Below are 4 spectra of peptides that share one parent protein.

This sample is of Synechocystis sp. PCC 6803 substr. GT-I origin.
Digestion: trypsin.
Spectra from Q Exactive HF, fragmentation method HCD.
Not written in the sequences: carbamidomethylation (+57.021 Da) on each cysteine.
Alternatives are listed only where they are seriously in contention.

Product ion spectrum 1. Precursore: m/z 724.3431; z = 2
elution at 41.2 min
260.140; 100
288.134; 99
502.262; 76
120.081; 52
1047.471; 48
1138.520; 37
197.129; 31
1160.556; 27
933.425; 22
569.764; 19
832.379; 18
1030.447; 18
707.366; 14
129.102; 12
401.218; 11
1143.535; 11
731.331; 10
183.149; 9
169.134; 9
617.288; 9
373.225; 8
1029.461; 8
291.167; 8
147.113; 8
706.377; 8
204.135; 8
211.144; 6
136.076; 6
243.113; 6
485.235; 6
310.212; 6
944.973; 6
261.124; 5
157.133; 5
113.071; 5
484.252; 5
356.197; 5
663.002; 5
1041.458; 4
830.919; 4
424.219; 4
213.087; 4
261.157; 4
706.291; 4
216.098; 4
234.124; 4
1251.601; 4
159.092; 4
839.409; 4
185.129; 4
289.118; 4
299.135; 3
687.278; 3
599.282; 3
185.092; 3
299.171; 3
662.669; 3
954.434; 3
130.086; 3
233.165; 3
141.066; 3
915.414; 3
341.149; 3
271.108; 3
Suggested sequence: [Delta:H(2)C(2)]-NFLNTTNDPNSGK
Assignment confidence: 0.85
Matched peaks:
260.140; 100 a2
288.134; 99 b2
502.262; 76 y5
120.081; 52 imm. F
1047.471; 48 y10
1138.520; 37 unknown
197.129; 31 unknown
1160.556; 27 y11
933.425; 22 y9
569.764; 19 unknown
832.379; 18 y8
1030.447; 18 y10-NH3
707.366; 14 unknown
129.102; 12 y1-H2O
401.218; 11 b3
1143.535; 11 y11-NH3
731.331; 10 y7
183.149; 9 unknown
169.134; 9 unknown
617.288; 9 y6
373.225; 8 a3
1029.461; 8 y10-H2O
291.167; 8 y3
147.113; 8 y1
706.377; 8 unknown
204.135; 8 y2
211.144; 6 unknown
136.076; 6 unknown
243.113; 6 unknown
485.235; 6 y5-NH3
310.212; 6 unknown
944.973; 6 unknown
261.124; 5 unknown
157.133; 5 unknown
113.071; 5 a1
484.252; 5 y5-H2O
356.197; 5 unknown
663.002; 5 unknown
1041.458; 4 unknown
830.919; 4 unknown
424.219; 4 unknown
213.087; 4 DP internal
261.157; 4 unknown
706.291; 4 unknown
216.098; 4 NT internal
234.124; 4 unknown
1251.601; 4 unknown
159.092; 4 unknown
839.409; 4 unknown
185.129; 4 unknown
289.118; 4 unknown
299.135; 3 PNS internal
687.278; 3 unknown
599.282; 3 b5-NH3
185.092; 3 DP-CO internal
299.171; 3 unknown
662.669; 3 unknown
954.434; 3 unknown
130.086; 3 y1-NH3
233.165; 3 unknown
141.066; 3 b1
915.414; 3 y9-H2O
341.149; 3 unknown
271.108; 3 b2-NH3

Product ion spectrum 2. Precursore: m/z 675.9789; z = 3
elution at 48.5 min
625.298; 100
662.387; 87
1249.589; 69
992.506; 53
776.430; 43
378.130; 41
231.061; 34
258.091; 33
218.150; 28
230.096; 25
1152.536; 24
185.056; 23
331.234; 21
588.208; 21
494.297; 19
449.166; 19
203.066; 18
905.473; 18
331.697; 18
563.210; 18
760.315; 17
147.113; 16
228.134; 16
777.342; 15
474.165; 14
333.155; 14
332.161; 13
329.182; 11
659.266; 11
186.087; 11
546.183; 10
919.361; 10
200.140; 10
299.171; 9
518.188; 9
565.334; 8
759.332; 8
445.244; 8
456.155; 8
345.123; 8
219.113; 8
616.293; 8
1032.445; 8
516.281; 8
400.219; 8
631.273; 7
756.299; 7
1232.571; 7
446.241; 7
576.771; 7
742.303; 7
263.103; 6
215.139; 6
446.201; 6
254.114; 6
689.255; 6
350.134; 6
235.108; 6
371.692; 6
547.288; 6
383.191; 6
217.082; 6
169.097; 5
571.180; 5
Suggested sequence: DDFANLTPCSENPAYLAK
Assignment confidence: 0.99
Matched peaks:
625.298; 100 y11++
662.387; 87 y6
1249.589; 69 y11
992.506; 53 y9
776.430; 43 y7
378.130; 41 b3
231.061; 34 b2
258.091; 33 PC internal
218.150; 28 y2
230.096; 25 PC-CO internal
1152.536; 24 y10
185.056; 23 unknown
331.234; 21 y3
588.208; 21 PCSEN internal
494.297; 19 y4
449.166; 19 b4
203.066; 18 a2
905.473; 18 y8
331.697; 18 y6++
563.210; 18 b5
760.315; 17 b7-NH3
147.113; 16 y1
228.134; 16 NL internal
777.342; 15 b7
474.165; 14 PCSE internal
333.155; 14 FAN internal
332.161; 13 PAY internal
329.182; 11 NLT internal
659.266; 11 b6-NH3
186.087; 11 AN internal
546.183; 10 b5-NH3
919.361; 10 unknown
200.140; 10 y2-H2O
299.171; 9 ANL internal
518.188; 9 unknown
565.334; 8 y5
759.332; 8 b7-H2O
445.244; 8 PAYL internal
456.155; 8 unknown
345.123; 8 PCS internal
219.113; 8 FA internal
616.293; 8 y11-H2O++
1032.445; 8 unknown
516.281; 8 PAYLA internal
400.219; 8 ANLT internal
631.273; 7 unknown
756.299; 7 unknown
1232.571; 7 y11-NH3
446.241; 7 FANL internal
576.771; 7 y10++
742.303; 7 unknown
263.103; 6 DF internal
215.139; 6 LT internal
446.201; 6 NPAY internal
254.114; 6 unknown
689.255; 6 unknown
350.134; 6 a3
235.108; 6 AY internal
371.692; 6 unknown
547.288; 6 unknown
383.191; 6 unknown
217.082; 6 SE internal
169.097; 5 PA internal
571.180; 5 unknown

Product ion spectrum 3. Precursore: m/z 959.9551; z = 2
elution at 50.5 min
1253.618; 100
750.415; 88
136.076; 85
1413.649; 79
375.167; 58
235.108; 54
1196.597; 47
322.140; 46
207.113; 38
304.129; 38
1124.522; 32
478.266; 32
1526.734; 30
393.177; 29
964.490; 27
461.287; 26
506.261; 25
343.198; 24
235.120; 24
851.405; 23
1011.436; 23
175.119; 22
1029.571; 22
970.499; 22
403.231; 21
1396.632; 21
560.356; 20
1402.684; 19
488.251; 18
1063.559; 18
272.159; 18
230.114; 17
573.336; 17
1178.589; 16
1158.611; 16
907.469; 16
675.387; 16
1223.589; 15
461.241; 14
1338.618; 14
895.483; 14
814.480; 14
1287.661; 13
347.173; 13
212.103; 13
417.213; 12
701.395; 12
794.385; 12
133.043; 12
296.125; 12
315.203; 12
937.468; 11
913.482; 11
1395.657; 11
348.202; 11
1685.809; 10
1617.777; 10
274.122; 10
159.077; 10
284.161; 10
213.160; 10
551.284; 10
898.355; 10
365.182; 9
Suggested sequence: YASALCGPEGYPHLIVDG
Assignment confidence: 0.99
Matched peaks:
1253.618; 100 y12
750.415; 88 y7
136.076; 85 imm. Y
1413.649; 79 y13
375.167; 58 b4-H2O
235.108; 54 b2
1196.597; 47 y11
322.140; 46 b3
207.113; 38 a2
304.129; 38 b3-H2O
1124.522; 32 unknown
478.266; 32 a5
1526.734; 30 y14
393.177; 29 b4
964.490; 27 unknown
461.287; 26 PHLI internal
506.261; 25 b5
343.198; 24 ASAL internal
235.120; 24 PH internal
851.405; 23 unknown
1011.436; 23 unknown
175.119; 22 unknown
1029.571; 22 unknown
970.499; 22 y9
403.231; 21 unknown
1396.632; 21 unknown
560.356; 20 PHLIV internal
1402.684; 19 unknown
488.251; 18 b5-H2O
1063.559; 18 unknown
272.159; 18 SAL internal
230.114; 17 ASA internal
573.336; 17 unknown
1178.589; 16 y11-H2O
1158.611; 16 unknown
907.469; 16 unknown
675.387; 16 PHLIVD internal
1223.589; 15 unknown
461.241; 14 unknown
1338.618; 14 unknown
895.483; 14 unknown
814.480; 14 unknown
1287.661; 13 unknown
347.173; 13 unknown
212.103; 13 ASA-H2O internal
417.213; 12 unknown
701.395; 12 unknown
794.385; 12 unknown
133.043; 12 imm. C(cam)
296.125; 12 unknown
315.203; 12 unknown
937.468; 11 unknown
913.482; 11 y8
1395.657; 11 unknown
348.202; 11 PHL internal
1685.809; 10 unknown
1617.777; 10 unknown
274.122; 10 LC internal
159.077; 10 AS internal
284.161; 10 unknown
213.160; 10 IV internal
551.284; 10 unknown
898.355; 10 unknown
365.182; 9 a4

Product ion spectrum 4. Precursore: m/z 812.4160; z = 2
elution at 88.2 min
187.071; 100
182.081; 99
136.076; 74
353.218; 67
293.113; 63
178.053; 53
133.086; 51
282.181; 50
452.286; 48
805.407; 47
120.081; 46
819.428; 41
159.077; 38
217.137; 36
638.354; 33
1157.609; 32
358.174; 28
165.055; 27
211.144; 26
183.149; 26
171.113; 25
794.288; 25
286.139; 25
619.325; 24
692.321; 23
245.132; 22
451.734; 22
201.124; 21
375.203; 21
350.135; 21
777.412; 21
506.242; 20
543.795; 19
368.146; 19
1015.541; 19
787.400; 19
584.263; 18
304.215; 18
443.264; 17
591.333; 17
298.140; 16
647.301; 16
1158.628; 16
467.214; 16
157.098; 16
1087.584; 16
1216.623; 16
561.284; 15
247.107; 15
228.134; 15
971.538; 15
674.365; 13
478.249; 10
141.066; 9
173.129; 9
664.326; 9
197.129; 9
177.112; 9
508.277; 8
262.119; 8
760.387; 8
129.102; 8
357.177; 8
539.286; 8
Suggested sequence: MLGGFLWPLAAVGEY
Assignment confidence: 0.99
Matched peaks:
187.071; 100 unknown
182.081; 99 y1
136.076; 74 imm. Y
353.218; 67 PLAA internal
293.113; 63 y2-H2O
178.053; 53 unknown
133.086; 51 unknown
282.181; 50 PLA internal
452.286; 48 PLAAV internal
805.407; 47 b7
120.081; 46 imm. F
819.428; 41 y8
159.077; 38 unknown
217.137; 36 a2
638.354; 33 unknown
1157.609; 32 b11
358.174; 28 unknown
165.055; 27 unknown
211.144; 26 unknown
183.149; 26 unknown
171.113; 25 unknown
794.288; 25 unknown
286.139; 25 VGE internal
619.325; 24 b6
692.321; 23 unknown
245.132; 22 b2
451.734; 22 unknown
201.124; 21 unknown
375.203; 21 LGGF internal
350.135; 21 y3-H2O
777.412; 21 a7
506.242; 20 b5
543.795; 19 unknown
368.146; 19 y3
1015.541; 19 b9
787.400; 19 b7-H2O
584.263; 18 unknown
304.215; 18 unknown
443.264; 17 unknown
591.333; 17 a6
298.140; 16 unknown
647.301; 16 unknown
1158.628; 16 unknown
467.214; 16 y4
157.098; 16 unknown
1087.584; 16 unknown
1216.623; 16 unknown
561.284; 15 unknown
247.107; 15 unknown
228.134; 15 LGG internal
971.538; 15 unknown
674.365; 13 unknown
478.249; 10 a5
141.066; 9 unknown
173.129; 9 unknown
664.326; 9 unknown
197.129; 9 unknown
177.112; 9 unknown
508.277; 8 unknown
262.119; 8 GGF internal
760.387; 8 unknown
129.102; 8 unknown
357.177; 8 AVGE internal
539.286; 8 unknown

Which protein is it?
Photosystem I reaction center subunit III (psaF, P29256).

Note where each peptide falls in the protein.
DDFANLTPCSENPAYLAK (24-41), NFLNTTNDPNSGK (44-56), YASALCGPEGYPHLIVDG (62-79), MLGGFLWPLAAVGEY (134-148).

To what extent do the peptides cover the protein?
64 out of 165 residues (39%).